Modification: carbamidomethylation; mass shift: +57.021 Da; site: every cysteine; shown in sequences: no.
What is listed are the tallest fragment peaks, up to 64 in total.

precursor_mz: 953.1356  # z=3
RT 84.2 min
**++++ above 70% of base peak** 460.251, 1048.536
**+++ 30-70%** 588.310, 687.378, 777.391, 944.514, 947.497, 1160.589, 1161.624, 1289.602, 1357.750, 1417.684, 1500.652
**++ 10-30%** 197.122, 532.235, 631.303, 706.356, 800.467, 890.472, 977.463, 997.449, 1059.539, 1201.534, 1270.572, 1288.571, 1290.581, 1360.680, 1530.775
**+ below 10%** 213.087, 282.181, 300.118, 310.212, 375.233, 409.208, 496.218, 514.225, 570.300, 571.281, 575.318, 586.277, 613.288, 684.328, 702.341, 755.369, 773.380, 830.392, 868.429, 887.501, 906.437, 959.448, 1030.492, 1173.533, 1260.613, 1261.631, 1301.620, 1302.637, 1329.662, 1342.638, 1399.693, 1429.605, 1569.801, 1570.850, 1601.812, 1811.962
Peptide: APEGGRNWEGFSPDPVLTGIAMAETVR, probable
Calculated mass: 2856.3865 Da
Precursor mass error: -0.5 ppm
Share of listed intensity explained: 44%
Bond coverage: 12 of 26
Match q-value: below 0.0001
Protein: Beta-glucosidase cel3A (SMACR_04515, A0A8S8ZR20)
Species: Sordaria macrospora
Observed mass: 2856.385 Da
Order not fixed by the main ion series: A1-E9, G10-F11, P13-D14, P15-V16, A23-E24, T25-R27
Fragment assignments: 1048.536 y(10), 1161.624 y(11), 947.497 y(9), 777.391 y(7), 1357.750 y(13), 1500.652 b(14), 1201.534 b(11), 890.472 y(8), 706.356 y(6), 1288.571 b(12), 997.449 b(9), 1270.572 b(12)-H2O, 575.318 y(5), 213.087 int(PD), 409.208 int(PDPV), 300.118 int(SPD), 310.212 int(PVL), 375.233 y(3), 1569.801 y(15)

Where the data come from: Sample from Sordaria macrospora. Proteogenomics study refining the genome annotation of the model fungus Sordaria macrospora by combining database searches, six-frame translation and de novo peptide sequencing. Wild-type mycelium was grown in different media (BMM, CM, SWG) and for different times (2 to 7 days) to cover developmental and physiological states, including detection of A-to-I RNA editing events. Experimental condition: strain: R19027 (wild type); genotype: wild type; genome: PRJNA391581; material: mycelium; time: 7 days; medium: BMM liquid medium; method: trypsin digestion, pH 8. Digestion enzyme: trypsin.